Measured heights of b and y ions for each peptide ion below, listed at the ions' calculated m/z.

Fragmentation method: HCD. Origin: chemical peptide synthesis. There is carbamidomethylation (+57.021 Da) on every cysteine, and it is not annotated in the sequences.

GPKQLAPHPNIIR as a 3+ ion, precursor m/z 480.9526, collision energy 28
155.081 15 b2
175.119 9 y1
283.176 9 b3
288.203 2 y2
298.182 6 b6 2+
306.695 39 y5 2+
346.708 3 b7 2+
375.224 12 y6 2+
401.287 2 y3
411.235 9 b4
415.238 22 b8 2+
423.751 30 y7 2+
459.269 13 y8 2+
515.330 9 y4
515.811 19 y9 2+
520.785 2 b10 2+
524.319 5 b5
577.327 5 b11 2+
579.841 21 y10 2+
595.356 21 b6
612.383 100 y5
643.888 25 y11 2+
692.409 9 b7
749.442 6 y6
829.468 10 b8
846.494 17 y7
917.532 4 y8
1030.616 2 y9

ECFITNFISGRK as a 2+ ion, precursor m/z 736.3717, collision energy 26
147.113 6 y1
290.081 38 b2
360.235 7 y3
437.149 44 b3
447.267 30 y4
461.759 2 y8 2+
518.301 4 y9 2+
550.233 10 b4
560.352 17 y5
591.835 28 y10 2+
651.281 3 b5
671.850 19 y11 2+
707.420 22 y6
821.463 36 y7
912.392 3 b7
922.510 100 y8
1035.595 34 y9
1182.663 37 y10

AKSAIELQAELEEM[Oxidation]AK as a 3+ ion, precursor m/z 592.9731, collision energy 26
147.113 4 y1
200.139 13 b2
218.150 6 y2
287.171 1 b3
300.671 4 b6 2+
357.213 15 b7 2+
358.208 5 b4
365.185 10 y3
368.681 18 y6 2+
421.243 19 b8 2+
433.202 1 y7 2+
456.761 13 b9 2+
468.721 7 y8 2+
471.293 26 b5
494.228 37 y4
521.282 10 b10 2+
532.750 7 y9 2+
577.824 2 b11 2+
589.292 5 y10 2+
600.335 63 b6
623.271 100 y5
642.346 6 b12 2+
713.419 43 b7
736.355 96 y6
841.478 35 b8
865.397 63 y7
912.515 23 b9
936.434 99 y8
1041.557 26 b10
1064.493 9 y9
1154.642 2 b11
1177.577 1 y10

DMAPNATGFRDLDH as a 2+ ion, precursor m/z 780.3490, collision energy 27
156.077 49 y1
247.075 21 b2
271.104 5 y2
318.112 7 b3
384.188 5 y3
573.270 5 y10 2+
621.797 100 y11 2+
655.316 4 y5
657.315 33 y12 2+
722.836 15 y13 2+
859.406 11 y7
960.453 12 y8
1031.490 6 y9
1145.533 7 y10
1242.586 14 y11
1289.594 4 b12
1404.621 7 b13